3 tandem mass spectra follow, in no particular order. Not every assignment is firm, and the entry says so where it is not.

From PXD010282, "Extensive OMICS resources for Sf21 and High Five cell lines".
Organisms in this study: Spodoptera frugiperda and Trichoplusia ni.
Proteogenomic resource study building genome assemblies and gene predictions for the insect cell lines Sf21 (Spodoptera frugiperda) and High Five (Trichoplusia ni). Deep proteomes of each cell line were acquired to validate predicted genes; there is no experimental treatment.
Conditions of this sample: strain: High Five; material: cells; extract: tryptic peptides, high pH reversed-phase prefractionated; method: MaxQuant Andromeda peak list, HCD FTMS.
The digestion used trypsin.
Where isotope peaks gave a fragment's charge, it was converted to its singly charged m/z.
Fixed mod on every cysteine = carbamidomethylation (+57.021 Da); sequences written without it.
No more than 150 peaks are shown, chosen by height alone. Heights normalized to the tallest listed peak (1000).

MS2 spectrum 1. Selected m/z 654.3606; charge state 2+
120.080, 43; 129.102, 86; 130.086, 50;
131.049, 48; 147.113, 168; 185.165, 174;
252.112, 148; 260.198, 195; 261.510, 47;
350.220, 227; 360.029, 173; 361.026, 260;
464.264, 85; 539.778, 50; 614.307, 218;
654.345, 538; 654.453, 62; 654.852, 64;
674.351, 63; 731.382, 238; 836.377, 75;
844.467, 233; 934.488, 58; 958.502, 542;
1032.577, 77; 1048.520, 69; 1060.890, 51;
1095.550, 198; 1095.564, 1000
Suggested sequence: IVHNLGGPMEIK
How sure: 99%
Modified residues: none
Formula: C58H98N16O16S
Monoisotopic mass: 1306.7067 Da
Error: -0.1 ppm
Explained intensity: 63%
Measured neutral mass: 1306.707 Da
Labelled peaks: 129.102 y1-H2O, 130.086 y1-NH3, 147.113 y1, 185.165 a2, 252.112 HN internal, 260.198 y2, 350.220 b3, 464.264 b4, 539.778 y10-NH3++, 674.351 y6, 731.382 y7, 844.467 y8, 958.502 y9, 1048.520 b10, 1095.564 y10

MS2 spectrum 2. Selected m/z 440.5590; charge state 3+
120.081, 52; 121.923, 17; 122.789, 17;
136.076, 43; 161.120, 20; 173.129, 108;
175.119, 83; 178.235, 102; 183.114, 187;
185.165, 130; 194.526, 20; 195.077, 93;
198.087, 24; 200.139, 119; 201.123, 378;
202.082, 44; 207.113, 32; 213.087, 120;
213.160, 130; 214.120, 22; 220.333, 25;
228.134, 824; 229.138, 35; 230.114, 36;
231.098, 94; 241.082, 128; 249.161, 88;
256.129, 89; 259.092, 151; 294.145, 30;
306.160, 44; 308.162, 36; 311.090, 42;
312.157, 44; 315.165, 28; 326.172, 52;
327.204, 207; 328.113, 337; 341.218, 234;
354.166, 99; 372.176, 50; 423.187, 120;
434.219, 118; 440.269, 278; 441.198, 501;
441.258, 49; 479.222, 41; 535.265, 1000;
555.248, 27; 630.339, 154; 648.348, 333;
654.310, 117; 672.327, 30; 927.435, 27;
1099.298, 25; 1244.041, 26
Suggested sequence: EELSNVLTQMR
How sure: 99%
Modified residues: none
Formula: C54H94N16O20S
Monoisotopic mass: 1318.6551 Da
Error: +0.1 ppm
Explained intensity: 36%
Measured neutral mass: 1318.655 Da
Labelled peaks: 175.119 y1, 231.098 a2, 241.082 b2-H2O, 259.092 b2, 306.160 y2, 315.165 LSN internal, 327.204 NVL internal, 354.166 b3-H2O, 372.176 b3, 434.219 y3, 535.265 y4, 630.339 y5-H2O, 648.348 y5, 654.310 b6-H2O, 672.327 b6

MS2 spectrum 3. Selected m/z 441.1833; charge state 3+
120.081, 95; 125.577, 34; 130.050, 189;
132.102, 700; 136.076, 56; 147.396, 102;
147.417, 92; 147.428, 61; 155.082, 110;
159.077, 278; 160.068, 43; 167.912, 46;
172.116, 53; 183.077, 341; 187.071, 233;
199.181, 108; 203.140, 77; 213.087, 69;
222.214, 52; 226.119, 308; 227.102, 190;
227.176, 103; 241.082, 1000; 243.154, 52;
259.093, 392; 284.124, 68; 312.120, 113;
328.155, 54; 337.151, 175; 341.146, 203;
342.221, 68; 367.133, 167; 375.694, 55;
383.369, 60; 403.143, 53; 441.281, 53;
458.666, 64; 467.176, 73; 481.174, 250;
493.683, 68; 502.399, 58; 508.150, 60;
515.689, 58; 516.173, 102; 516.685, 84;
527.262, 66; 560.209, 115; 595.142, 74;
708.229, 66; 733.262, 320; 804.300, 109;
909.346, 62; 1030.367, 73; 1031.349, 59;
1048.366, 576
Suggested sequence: EETYDCVYSR
How sure: 60%
Alternatives: something else (40%)
Measured neutral mass: 1320.528 Da
Labelled peaks: 136.076 Imm-Y, 241.082 b2-H2O, 259.093 b2